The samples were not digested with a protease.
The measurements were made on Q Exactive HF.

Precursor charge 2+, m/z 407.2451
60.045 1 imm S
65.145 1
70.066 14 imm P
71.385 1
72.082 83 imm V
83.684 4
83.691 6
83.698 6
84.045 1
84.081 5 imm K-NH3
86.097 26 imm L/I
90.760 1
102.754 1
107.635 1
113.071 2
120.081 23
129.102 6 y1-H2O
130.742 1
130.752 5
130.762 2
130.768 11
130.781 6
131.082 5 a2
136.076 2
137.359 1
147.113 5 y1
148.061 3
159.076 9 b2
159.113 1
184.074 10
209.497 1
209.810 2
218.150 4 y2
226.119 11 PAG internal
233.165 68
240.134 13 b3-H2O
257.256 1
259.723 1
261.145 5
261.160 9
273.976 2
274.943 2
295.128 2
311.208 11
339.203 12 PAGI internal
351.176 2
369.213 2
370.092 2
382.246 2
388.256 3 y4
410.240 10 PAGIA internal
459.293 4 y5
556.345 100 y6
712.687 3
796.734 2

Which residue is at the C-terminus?
K, lysine.

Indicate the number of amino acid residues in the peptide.
Residues: 9.

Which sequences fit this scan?
ASVPAGIAK
Probability correct: 0.99

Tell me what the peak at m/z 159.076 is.
What appears at m/z 159.076 is b2, namely the first 2 residues (AS), charge 1+.